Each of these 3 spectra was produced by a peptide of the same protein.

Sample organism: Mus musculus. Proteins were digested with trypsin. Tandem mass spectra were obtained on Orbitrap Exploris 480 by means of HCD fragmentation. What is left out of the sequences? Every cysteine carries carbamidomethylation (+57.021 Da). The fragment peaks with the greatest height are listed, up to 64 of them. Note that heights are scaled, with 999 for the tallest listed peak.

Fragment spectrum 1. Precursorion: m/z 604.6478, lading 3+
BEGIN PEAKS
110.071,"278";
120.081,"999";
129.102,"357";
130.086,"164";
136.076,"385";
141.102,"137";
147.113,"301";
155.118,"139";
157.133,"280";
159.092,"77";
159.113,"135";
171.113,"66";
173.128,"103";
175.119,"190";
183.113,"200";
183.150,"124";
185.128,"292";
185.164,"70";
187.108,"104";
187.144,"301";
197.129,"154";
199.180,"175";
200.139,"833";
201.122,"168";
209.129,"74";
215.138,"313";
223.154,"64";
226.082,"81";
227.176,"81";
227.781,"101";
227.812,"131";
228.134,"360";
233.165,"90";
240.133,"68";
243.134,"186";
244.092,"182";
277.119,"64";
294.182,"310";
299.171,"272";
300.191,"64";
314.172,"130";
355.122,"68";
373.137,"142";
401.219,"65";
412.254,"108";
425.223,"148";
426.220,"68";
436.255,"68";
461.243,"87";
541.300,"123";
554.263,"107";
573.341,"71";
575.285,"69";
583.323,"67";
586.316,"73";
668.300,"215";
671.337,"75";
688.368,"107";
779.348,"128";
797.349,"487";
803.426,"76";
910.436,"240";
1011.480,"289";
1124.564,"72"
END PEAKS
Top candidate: NIAIEFLTLENEMFK
Posterior probability: 99%
Interpreted peaks:
147.113  y1+
294.182  y2+
425.223  y3+
554.263  y4+
668.300  y5+
797.349  y6+
910.436  y7+
1011.480  y8+
1124.564  y9+
228.134  b2+
299.171  b3+
412.254  b4+
541.300  b5+
688.368  b6+
129.102  y1-H2O+
130.086  y1-NH3+
779.348  y6-H2O+
671.337  b6-NH3+
200.139  a2+
157.133  internal-IA-CO
185.128  internal-IA
187.144  internal-LT-CO
197.129  internal-LT-H2O
215.138  internal-LT
226.082  internal-EN-H2O
243.134  internal-IE
244.092  internal-EN
277.119  internal-EF
314.172  internal-AIE
355.122  internal-ENE-H2O
373.137  internal-ENE
120.081  F immonium

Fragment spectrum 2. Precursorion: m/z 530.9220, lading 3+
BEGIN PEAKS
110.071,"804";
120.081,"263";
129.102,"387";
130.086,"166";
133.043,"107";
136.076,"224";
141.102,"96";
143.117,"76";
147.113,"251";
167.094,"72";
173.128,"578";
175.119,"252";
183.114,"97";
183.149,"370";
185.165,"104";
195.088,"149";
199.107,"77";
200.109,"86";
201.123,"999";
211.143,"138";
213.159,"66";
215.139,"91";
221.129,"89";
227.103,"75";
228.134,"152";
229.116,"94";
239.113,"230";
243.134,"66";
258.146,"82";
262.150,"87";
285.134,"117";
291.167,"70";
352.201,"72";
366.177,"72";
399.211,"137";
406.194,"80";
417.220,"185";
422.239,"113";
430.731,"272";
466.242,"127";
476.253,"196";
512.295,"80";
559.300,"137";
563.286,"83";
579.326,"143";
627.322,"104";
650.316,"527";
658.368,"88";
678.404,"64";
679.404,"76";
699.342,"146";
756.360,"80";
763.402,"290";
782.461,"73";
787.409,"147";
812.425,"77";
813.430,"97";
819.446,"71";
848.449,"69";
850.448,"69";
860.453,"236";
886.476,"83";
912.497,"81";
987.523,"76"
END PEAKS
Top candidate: DIQSCTVEVHFQK
Posterior probability: 99%
Interpreted peaks:
147.113  y1+
422.239  y3+
559.300  y4+
658.368  y5+
787.409  y6+
886.476  y7+
987.523  y8+
229.116  b2+
129.102  y1-H2O+
130.086  y1-NH3+
258.146  y2-NH3+
201.123  a2+
366.177  internal-EVH
110.071  H immonium
120.081  F immonium
133.043  C(cam) immonium
Probable second peptide in the scan: TFHFDSVEDIHSR (3+, m/z 530.58): y1+ 175.119, y2+ 262.150, y3+ 399.211, y4+ 512.295, y5+ 627.322, y6+ 756.360

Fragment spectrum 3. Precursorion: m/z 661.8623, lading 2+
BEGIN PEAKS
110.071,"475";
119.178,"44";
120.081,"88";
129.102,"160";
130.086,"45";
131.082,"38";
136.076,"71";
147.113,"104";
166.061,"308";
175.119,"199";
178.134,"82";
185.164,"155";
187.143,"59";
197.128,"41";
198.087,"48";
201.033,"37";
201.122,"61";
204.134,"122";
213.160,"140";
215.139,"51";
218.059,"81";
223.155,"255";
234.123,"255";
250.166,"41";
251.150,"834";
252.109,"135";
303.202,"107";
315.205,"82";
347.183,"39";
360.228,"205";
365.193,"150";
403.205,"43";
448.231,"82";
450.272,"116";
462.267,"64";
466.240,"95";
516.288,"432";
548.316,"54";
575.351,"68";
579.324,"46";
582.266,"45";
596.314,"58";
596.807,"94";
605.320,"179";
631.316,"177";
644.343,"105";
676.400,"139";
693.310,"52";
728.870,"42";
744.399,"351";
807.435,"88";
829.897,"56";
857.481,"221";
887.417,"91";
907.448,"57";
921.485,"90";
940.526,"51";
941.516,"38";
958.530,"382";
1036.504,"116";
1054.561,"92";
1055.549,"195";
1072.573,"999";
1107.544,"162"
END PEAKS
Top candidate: LHNTIIDINNR
Posterior probability: 99%
Interpreted peaks:
175.119  y1+
403.205  y3+
516.288  y4+
631.316  y5+
744.399  y6+
857.481  y7+
958.530  y8+
1072.573  y9+
605.320  y10++
251.150  b2+
365.193  b3+
466.240  b4+
579.324  b5+
807.435  b7+
940.526  y8-H2O+
1054.561  y9-H2O+
1055.549  y9-NH3+
596.314  y10-H2O++
596.807  y10-NH3++
347.183  b3-H2O+
448.231  b4-H2O+
223.155  a2+
187.143  internal-TI-CO
197.128  internal-TI-H2O
215.139  internal-TI
252.109  internal-HN
110.071  H immonium
Probable second peptide in the scan: GCADNMTLTVSR (2+, m/z 662.80): b2+ 218.059, y4+ 462.267, y5+ 575.351, y6+ 676.400, y8+ 921.485, y9+ 1036.504, y10+ 1107.544

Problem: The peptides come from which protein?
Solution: Structural maintenance of chromosomes protein 4 (Smc4, Q8CG47).

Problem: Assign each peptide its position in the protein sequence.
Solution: DIQSCTVEVHFQK (152-164), NIAIEFLTLENEMFK (301-315), LHNTIIDINNR (885-895).

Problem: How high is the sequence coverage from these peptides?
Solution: The peptides cover 39 of the 1286 residues, i.e. 3%.